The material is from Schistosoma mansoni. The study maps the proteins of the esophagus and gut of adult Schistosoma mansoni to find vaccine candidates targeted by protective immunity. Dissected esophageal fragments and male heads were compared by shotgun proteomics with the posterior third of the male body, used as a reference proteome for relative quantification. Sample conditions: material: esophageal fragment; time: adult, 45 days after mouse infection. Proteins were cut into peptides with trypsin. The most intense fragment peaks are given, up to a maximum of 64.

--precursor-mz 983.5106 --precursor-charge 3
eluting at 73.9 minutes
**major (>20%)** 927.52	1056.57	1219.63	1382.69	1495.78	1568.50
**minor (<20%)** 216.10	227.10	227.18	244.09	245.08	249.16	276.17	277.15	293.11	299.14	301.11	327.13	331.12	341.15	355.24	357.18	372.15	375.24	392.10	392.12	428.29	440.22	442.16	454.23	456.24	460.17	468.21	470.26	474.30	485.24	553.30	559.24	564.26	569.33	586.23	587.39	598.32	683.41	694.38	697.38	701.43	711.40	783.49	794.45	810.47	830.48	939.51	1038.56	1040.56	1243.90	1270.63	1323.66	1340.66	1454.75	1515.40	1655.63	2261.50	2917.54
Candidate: LIQDQLVETNDAIIYYEPENLVVTR - high
Mods: none
Share of listed intensity explained: 86%
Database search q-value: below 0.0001
Observed mass: 2947.510 Da
Labelled peaks: 216.10: int TN, 227.10: int EP, 227.18: b2, 244.09: int QD, 249.16: int IY-CO, 276.17: y2, 277.15: int IY, 293.11: int YE, 299.14: int YY-CO, 301.11: int NDA, 327.13: int YY, 331.12: int TND, 341.15: int PEN, 355.24: b3, 357.18: int IQD, 372.15: int QDQ, 375.24: y3, 440.22: int IYY, 454.23: int PENL, 456.24: int DQLV, 460.17: int ETND, 470.26: b4, 474.30: y4, 485.24: int IQDQ, 553.30: int IIYY, 587.39: y5, 598.32: b5, 683.41: y6-H2O, 694.38: b6-NH3, 701.43: y6, 711.40: b6, 810.47: b7, 830.48: y7, 927.52: y8, 939.51: b8, 1038.56: y9-H2O, 1040.56: b9, 1056.57: y9, 1219.63: y10, 1323.66: b12-NH3, 1340.66: b12, 1382.69: y11, 1495.78: y12